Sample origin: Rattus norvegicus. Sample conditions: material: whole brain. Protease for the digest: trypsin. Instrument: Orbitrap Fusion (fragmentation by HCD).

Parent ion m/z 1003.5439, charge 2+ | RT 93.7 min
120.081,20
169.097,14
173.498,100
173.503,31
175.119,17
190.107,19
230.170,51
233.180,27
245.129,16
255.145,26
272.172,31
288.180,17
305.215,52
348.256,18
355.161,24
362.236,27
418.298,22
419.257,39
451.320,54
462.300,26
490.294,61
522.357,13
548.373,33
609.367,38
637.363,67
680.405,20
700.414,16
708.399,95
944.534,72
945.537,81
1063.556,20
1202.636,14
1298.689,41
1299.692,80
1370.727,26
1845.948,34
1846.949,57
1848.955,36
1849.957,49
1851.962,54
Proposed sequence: (tmtpro)-GGAFAPGAEPFPALFPR
Estimated probability: 0.99
Precursor error: -0.7 ppm; Explained intensity: 49%; Residues the ladder does not order: P6-E9, P10-F11, P12-F15
Assignments: b5 (708.399); y8 M+1 (945.537); y8 (944.534); b4 (637.363); b3 (490.294); cleaved tag (305.215); y12 (1298.689); b2 (419.257); a4 (609.367); y2 (272.172); b1 (362.236); y2-NH3 (255.145); a3 (462.300); int. PGAE (355.161); imm F (120.081); a5 (680.405); y1 (175.119); y6 (700.414)